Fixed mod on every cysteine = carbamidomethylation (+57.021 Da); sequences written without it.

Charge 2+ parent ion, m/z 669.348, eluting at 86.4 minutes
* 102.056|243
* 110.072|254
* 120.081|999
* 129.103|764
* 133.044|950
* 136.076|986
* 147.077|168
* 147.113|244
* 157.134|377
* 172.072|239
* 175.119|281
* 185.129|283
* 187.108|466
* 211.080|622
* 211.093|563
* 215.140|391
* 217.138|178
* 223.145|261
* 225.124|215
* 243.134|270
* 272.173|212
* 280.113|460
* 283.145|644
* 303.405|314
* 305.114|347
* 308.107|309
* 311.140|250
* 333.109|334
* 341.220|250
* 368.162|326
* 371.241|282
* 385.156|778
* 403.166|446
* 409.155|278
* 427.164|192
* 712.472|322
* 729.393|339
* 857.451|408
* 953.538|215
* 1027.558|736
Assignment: FYGLQTQEPVR
Posterior probability: 99%
Chemical formula: C61H92N16O18 | Theoretical neutral mass: 1336.6776 Da | Matched intensity: 34% | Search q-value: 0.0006 | Source protein: Probable 2-oxoadipate dehydrogenase complex component E1 homolog (Oadh, Q9VA02) | Precursor neutral mass: 1336.681 Da | Termini: one end was not made by the enzyme | Order not fixed by the main ion series: F1-Y2, T6-E8, P9-V10
Fragment annotation: 175.119 -> y1 | 371.241 -> y3 | 729.393 -> y6 | 857.451 -> y7 | 1027.558 -> y9 | 311.140 -> b2 | 368.162 -> b3 | 283.145 -> a2 | 102.056 -> imm(E) | 120.081 -> imm(F) | 136.076 -> imm(Y)

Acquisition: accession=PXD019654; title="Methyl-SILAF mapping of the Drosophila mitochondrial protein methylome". Sample origin: Drosophila melanogaster. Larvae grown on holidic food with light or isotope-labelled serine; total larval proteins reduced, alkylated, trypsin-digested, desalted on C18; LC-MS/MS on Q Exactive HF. Protease for the digest: trypsin. The technique used to fragment the peptides was HCD.